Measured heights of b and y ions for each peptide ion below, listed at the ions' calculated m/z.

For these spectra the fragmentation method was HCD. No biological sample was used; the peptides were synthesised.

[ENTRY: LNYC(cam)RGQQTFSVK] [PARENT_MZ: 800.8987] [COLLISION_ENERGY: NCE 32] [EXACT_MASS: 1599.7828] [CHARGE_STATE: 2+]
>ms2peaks
[147.113,100] y1
[228.134,50] b2
[246.181,53] y2
[333.213,86] y3
[391.198,8] b3
[480.282,43] y4
[510.738,19] b8++
[561.261,35] b9++
[581.329,32] y5
[634.796,6] b10++
[678.312,20] b11++
[687.335,21] y11++
[707.329,21] b5
[709.388,6] y6
[744.357,32] y12++
[764.351,5] b6
[892.409,40] b7
[894.468,17] y8
[1020.468,52] b8
[1121.516,44] b9
[1210.600,5] y10
[1268.584,50] b10
[1355.616,43] b11
[1373.663,7] y11
[1454.685,34] b12

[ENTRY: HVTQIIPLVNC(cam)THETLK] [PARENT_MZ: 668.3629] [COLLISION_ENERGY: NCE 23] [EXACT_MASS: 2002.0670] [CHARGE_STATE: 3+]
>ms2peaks
[147.113,7] y1
[237.135,60] b2
[260.197,2] y2
[290.166,8] b5++
[338.182,3] b3
[346.708,21] b6++
[361.245,5] y3
[395.235,23] b7++
[444.716,3] y7++
[451.777,7] b8++
[466.241,15] b4
[490.287,4] y4
[501.311,5] b9++
[501.737,13] y8++
[551.271,14] y9++
[579.325,63] b5
[627.346,4] y5
[638.348,5] b11++
[656.340,100] y11++
[692.409,66] b6
[712.882,10] y12++
[728.394,8] y6
[757.401,4] b13++
[769.424,6] y13++
[821.922,5] b14++
[833.453,6] y14++
[872.446,6] b15++
[883.977,79] y15++
[888.424,9] y7
[902.546,19] b8
[928.988,9] b16++
[933.511,12] y16++
[1001.614,6] b9
[1002.467,30] y8
[1101.536,13] y9
[1214.620,4] y10
[1311.673,52] y11
[1424.757,2] y12

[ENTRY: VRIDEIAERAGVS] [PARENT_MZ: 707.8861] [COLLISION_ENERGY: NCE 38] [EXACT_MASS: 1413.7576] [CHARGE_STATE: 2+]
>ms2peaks
[106.050,5] y1
[205.118,8] y2
[256.177,41] b2
[262.140,1] y3
[333.177,1] y4
[369.261,5] b3
[399.229,3] b7++
[463.751,2] b8++
[484.288,100] b4
[489.278,33] y5
[541.801,34] b9++
[577.320,4] b10++
[605.831,28] b11++
[613.330,43] b5
[618.321,10] y6
[655.365,19] b12++
[658.352,10] y12++
[689.358,36] y7
[726.414,31] b6
[797.452,32] b7
[802.442,33] y8
[926.494,23] b8
[931.484,56] y9
[1046.511,37] y10
[1159.595,43] y11

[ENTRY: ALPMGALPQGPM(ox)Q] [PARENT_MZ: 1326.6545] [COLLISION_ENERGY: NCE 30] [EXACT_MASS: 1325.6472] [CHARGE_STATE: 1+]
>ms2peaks
[147.076,1] y1
[282.181,1] b3
[294.112,3] y2
[391.165,15] y3
[448.186,27] y4
[470.243,9] b5
[541.280,17] b6
[576.245,3] y5
[654.364,10] b7
[673.297,100] y6
[786.381,5] y7
[879.476,2] b9
[914.440,1] y9
[936.497,3] b10
[1142.533,6] y11